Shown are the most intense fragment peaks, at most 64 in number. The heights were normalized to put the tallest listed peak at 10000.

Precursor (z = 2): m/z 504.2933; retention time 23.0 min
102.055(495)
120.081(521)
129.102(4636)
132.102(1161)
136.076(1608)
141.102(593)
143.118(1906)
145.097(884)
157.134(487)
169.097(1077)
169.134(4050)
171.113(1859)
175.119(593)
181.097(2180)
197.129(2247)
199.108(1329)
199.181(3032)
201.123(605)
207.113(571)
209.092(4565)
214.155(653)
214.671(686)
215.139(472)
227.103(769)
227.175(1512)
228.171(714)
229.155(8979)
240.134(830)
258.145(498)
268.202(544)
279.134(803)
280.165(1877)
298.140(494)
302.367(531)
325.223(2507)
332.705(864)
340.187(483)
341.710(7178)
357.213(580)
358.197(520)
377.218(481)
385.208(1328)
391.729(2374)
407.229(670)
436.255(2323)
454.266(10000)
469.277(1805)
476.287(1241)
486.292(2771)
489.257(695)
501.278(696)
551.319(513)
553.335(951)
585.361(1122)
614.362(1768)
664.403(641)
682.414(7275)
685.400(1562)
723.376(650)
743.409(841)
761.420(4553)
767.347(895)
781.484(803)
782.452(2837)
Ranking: {"EPVPVKEPL": "99%"}
PTMs: none
Formula: C47H78N10O14
Calculated mass: 1006.5699 Da
Error: +2.1 ppm
Share of listed intensity explained: 50%
Residues whose order the peaks leave open: E1-P2
Peak labels:
102.055(495) a1
120.081(521) unassigned
129.102(4636) unassigned
132.102(1161) y1
136.076(1608) unassigned
141.102(593) unassigned
143.118(1906) unassigned
145.097(884) unassigned
157.134(487) unassigned
169.097(1077) unassigned
169.134(4050) unassigned
171.113(1859) unassigned
175.119(593) unassigned
181.097(2180) unassigned
197.129(2247) unassigned
199.108(1329) a2
199.181(3032) unassigned
201.123(605) unassigned
207.113(571) unassigned
209.092(4565) b2-H2O
214.155(653) unassigned
214.671(686) unassigned
215.139(472) unassigned
227.103(769) b2
227.175(1512) unassigned
228.171(714) unassigned
229.155(8979) y2
240.134(830) unassigned
258.145(498) unassigned
268.202(544) unassigned
279.134(803) unassigned
280.165(1877) unassigned
298.140(494) unassigned
302.367(531) unassigned
325.223(2507) int. PVK
332.705(864) y6-H2O++
340.187(483) y3-H2O
341.710(7178) y6++
357.213(580) int. VKE
358.197(520) y3
377.218(481) unassigned
385.208(1328) unassigned
391.729(2374) unassigned
407.229(670) unassigned
436.255(2323) unassigned
454.266(10000) int. PVKE
469.277(1805) unassigned
476.287(1241) unassigned
486.292(2771) y4
489.257(695) unassigned
501.278(696) unassigned
551.319(513) int. PVKEP
553.335(951) unassigned
585.361(1122) y5
614.362(1768) unassigned
664.403(641) y6-H2O
682.414(7275) y6
685.400(1562) unassigned
723.376(650) unassigned
743.409(841) unassigned
761.420(4553) b7-H2O
767.347(895) unassigned
781.484(803) y7
782.452(2837) unassigned

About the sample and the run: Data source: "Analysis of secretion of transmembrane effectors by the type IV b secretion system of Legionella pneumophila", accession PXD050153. Organism of origin: Legionella pneumophila. Protein digestion was performed with trypsin. Spectra were recorded on Q Exactive using HCD fragmentation.